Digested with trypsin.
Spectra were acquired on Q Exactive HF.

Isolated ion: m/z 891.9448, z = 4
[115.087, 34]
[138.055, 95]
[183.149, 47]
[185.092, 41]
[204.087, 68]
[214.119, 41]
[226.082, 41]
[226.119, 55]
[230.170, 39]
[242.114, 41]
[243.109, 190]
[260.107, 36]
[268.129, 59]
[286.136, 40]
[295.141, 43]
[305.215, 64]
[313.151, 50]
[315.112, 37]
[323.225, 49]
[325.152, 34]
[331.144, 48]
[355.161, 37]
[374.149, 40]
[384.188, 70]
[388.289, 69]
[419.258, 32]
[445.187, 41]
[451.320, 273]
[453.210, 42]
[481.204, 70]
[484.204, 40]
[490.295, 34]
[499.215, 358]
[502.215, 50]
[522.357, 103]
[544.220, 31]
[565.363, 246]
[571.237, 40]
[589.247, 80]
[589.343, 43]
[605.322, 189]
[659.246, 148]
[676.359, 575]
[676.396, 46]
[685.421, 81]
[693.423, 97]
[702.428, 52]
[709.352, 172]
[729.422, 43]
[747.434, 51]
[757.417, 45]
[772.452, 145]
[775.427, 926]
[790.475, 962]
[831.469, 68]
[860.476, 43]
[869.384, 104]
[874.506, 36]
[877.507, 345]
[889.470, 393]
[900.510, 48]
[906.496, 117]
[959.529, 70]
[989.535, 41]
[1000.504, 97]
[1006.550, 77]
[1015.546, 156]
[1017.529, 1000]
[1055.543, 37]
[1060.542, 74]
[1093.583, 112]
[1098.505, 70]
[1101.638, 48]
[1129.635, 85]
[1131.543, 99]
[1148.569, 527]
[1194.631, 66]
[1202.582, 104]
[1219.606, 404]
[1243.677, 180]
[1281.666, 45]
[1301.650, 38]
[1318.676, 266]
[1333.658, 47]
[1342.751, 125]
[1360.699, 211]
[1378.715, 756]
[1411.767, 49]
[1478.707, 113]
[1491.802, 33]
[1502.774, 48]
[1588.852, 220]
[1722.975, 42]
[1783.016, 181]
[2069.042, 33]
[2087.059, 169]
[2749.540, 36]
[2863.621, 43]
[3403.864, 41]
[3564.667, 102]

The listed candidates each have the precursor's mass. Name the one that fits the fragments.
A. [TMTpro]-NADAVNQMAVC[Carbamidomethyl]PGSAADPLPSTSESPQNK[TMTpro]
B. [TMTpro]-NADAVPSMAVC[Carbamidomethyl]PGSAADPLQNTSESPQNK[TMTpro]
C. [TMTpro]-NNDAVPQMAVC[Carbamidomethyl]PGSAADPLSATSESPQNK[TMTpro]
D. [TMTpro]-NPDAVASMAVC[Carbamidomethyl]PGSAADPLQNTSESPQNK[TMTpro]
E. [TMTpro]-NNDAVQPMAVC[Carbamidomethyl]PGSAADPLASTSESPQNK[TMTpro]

A, sequence [TMTpro]-NADAVNQMAVC[Carbamidomethyl]PGSAADPLPSTSESPQNK[TMTpro].

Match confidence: 0.99
Annotated peaks: y1 = 451.320 | y2 = 565.363 | y3 = 693.423 | y4 = 790.475 | y5 = 877.507 | y6 = 1006.550 | y7 = 1093.583 | y8 = 1194.631 | y9 = 1281.666 | y10 = 1378.715 | y11 = 1491.802 | y12 = 1588.852 | y18 = 2087.059 | b1 = 419.258 | b2 = 490.295 | b3 = 605.322 | b4 = 676.359 | b5 = 775.427 | b6 = 889.470 | b7 = 1017.529 | b8 = 1148.569 | b9 = 1219.606 | b10 = 1318.676 | b11 = 1478.707 | y3-NH3 = 676.396 | y5-NH3 = 860.476 | y10-H2O = 1360.699 | y18-H2O = 2069.042 | b5-H2O = 757.417 | b7-NH3 = 1000.504 | b8-NH3 = 1131.543 | b9-NH3 = 1202.582 | b10-NH3 = 1301.650 | a5 = 747.434 | a7 = 989.535 | internal PS = 185.092 | internal VN = 214.119 | internal PQ = 226.119 | internal PGS = 242.114 | internal NQ = 243.109 | internal QM = 260.107 | internal SPQ-H2O = 295.141 | internal SPQ = 313.151 | internal C[Carbamidomethyl]PG = 315.112 | internal QMA = 331.144 | internal AADP = 355.161 | internal NQM = 374.149 | internal PGSAA = 384.188 | internal NQMA = 445.187 | internal PGSAAD = 499.215 | internal PSTSE = 502.215 | internal PSTSES = 589.247 | intact tag = 305.215